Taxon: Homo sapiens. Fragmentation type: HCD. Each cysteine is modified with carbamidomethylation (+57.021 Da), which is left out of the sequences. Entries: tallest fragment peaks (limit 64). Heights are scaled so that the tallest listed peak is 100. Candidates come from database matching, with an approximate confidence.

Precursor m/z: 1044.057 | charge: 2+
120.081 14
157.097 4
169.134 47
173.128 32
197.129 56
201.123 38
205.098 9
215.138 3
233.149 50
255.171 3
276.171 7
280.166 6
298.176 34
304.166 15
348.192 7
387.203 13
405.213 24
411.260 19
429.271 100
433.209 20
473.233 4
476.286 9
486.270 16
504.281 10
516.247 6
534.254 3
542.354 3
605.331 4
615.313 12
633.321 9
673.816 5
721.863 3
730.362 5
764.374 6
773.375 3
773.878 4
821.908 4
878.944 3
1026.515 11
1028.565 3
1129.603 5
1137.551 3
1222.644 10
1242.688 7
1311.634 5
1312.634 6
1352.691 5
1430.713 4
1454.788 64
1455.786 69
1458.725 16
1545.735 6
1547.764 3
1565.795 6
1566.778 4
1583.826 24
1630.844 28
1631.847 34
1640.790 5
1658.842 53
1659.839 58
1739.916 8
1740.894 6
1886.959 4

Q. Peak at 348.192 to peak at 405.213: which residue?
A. Here the gap is 57.021, a match for glycine (G) with its residue mass of 57.021.

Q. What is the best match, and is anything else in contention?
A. {"TVFGVEPDLTREGGSIPVTL": "confident, 99%"}

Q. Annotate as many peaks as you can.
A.
429.271  y4
1455.786  y14 isotope
1454.788  y14
1659.839  b16 isotope
197.129  internal PV
1658.842  b16
233.149  y2
169.134  internal PV-28
201.123  b2
1631.847  a16 isotope
298.176  internal SIP
173.128  a2
1630.844  a16
405.213  b4
1583.826  y15
433.209  internal FGVE
411.260  y4-18
486.270  b5-18
1458.725  b14
304.166  internal VFG
120.081  Imm-F
387.203  b4-18
615.313  b6-18
504.281  b5
633.321  b6
205.098  internal FG
476.286  a5
1739.916  y17
348.192  b3
1242.688  y12
1545.735  b15
280.166  internal SIP-18
1565.795  y15-18
764.374  b15-18(2+)
1129.603  y11
605.331  a6
157.097  internal GV
773.878  b15(2+) isotope
1566.778  y15-17
1886.959  y18
1028.565  y10
773.375  b15(2+)
542.354  y5
215.138  y2-18

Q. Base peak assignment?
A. The ion y4 gives the peak at m/z 429.271; it corresponds to the last 4 residues (PVTL), charge 1+.